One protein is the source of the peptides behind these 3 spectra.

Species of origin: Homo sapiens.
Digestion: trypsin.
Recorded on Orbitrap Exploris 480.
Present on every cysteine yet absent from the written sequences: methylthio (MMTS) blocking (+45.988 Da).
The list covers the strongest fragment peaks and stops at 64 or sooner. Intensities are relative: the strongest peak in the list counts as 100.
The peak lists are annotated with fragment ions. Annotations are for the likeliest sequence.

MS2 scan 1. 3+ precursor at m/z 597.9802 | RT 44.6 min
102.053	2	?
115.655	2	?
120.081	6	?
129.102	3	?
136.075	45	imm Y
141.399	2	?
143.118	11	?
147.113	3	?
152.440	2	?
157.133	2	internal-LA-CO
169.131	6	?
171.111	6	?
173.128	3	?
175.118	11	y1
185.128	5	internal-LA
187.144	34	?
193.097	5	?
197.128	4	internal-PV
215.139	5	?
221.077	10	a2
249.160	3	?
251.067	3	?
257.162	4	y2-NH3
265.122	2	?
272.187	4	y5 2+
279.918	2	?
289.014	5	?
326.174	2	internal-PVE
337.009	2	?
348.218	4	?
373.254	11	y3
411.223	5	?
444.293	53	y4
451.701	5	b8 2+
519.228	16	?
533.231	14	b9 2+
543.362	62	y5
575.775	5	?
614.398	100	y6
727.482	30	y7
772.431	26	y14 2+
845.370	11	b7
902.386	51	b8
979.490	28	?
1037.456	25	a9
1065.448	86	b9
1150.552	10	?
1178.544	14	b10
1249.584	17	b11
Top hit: CVDRPVEGYLAVAVVR, 99%

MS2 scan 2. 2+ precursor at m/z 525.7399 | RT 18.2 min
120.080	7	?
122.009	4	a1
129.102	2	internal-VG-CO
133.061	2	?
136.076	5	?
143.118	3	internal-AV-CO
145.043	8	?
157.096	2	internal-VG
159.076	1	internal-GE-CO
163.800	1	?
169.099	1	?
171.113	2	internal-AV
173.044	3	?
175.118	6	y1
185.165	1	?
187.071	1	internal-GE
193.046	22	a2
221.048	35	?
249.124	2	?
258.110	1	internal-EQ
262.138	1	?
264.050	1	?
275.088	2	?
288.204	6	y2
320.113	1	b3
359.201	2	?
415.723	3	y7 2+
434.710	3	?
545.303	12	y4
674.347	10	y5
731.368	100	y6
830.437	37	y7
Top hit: CAVGEQELR, 99%

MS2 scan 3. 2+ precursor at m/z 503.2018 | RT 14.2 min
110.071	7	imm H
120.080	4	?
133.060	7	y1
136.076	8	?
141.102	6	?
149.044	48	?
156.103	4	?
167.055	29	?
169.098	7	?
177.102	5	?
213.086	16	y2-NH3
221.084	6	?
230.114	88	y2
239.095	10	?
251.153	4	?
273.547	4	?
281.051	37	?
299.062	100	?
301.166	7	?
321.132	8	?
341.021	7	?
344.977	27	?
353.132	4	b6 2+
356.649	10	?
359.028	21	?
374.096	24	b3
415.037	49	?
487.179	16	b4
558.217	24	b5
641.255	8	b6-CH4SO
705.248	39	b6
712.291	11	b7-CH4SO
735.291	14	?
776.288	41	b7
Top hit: SCHLAM(+15.99)APN, 99%

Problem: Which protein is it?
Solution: Lactotransferrin (LTF, P02788).

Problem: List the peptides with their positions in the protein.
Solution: CAVGEQELR (367-375), CVDRPVEGYLAVAVVR (446-461), SCHLAMAPN (607-615).

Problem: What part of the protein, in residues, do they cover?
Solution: Coverage: 34 of 710 residues, 5%.